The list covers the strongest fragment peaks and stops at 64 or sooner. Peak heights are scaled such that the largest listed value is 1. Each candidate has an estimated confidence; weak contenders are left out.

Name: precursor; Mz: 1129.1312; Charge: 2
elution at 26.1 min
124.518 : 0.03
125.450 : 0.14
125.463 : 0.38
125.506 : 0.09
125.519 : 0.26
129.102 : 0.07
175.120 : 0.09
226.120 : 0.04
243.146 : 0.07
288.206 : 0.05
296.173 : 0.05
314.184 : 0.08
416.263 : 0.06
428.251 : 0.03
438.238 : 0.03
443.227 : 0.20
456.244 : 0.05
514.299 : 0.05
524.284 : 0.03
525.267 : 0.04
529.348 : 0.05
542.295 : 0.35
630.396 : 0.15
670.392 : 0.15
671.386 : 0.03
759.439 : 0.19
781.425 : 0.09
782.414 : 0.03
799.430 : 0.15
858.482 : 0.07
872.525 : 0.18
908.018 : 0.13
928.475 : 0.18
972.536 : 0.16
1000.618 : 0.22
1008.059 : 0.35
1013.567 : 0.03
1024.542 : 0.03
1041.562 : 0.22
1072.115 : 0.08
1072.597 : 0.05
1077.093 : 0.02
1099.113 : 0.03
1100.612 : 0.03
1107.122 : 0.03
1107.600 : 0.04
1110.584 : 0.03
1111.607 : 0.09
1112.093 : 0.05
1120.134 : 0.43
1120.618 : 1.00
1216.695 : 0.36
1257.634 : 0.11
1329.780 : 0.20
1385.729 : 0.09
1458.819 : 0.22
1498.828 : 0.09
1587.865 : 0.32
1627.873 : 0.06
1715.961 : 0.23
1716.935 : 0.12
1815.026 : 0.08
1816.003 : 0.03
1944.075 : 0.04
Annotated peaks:
175.120  y1 +R
288.206  y2 +L
416.263  y3 +Q
529.348  y4 +L
630.396  y5 +T
759.439  y6 +E
872.525  y7 +I
1000.618  y8 +K
1216.695  y10 +SE
1329.780  y11 +L
1458.819  y12 +E
1587.865  y13 +E
1715.961  y14 +K
858.482  y14 2+
1815.026  y15 +V
908.018  y15 2+
1944.075  y16 +E
972.536  y16 2+
1008.059  y17 2+ +A
1072.115  y18 2+ +K
243.146  b2 +NK
314.184  b3 +A
443.227  b4 +E
542.295  b5 +V
670.392  b6 +K
799.430  b7 +E
928.475  b8 +E
1041.562  b9 +L
1257.634  b11 +SE
1385.729  b12 +K
1498.828  b13 +I
1627.873  b14 +E
226.120  b2-NH3
296.173  b3-H2O
524.284  b5-H2O
525.267  b5-NH3
781.425  b7-H2O
782.414  b7-NH3
1024.542  b9-NH3
1110.584  b10-H2O
514.299  a5
1013.567  a9
1120.618  prec-NH3 2+
428.251  KAEV internal
Call: NKAEVKEELSEKIETLQLR, confident
Mods: none | Chemical formula: C97H169N27O34 | Calculated monoisotopic mass: 2256.2325 Da | Intensity explained: 76% | Backbone bonds with an ion: 17 of 18 | Precursor neutral mass: 2256.248 Da

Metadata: The study's record names Nitratidesulfovibrio vulgaris str. Hildenborough and Methanococcus maripaludis S2. Conditions of this sample: material: whole cells; medium: CCMA medium, anaerobic, 37 °C; time: stationary phase. Digestion: trypsin. Spectra were recorded on Orbitrap Exploris 480 using HCD fragmentation.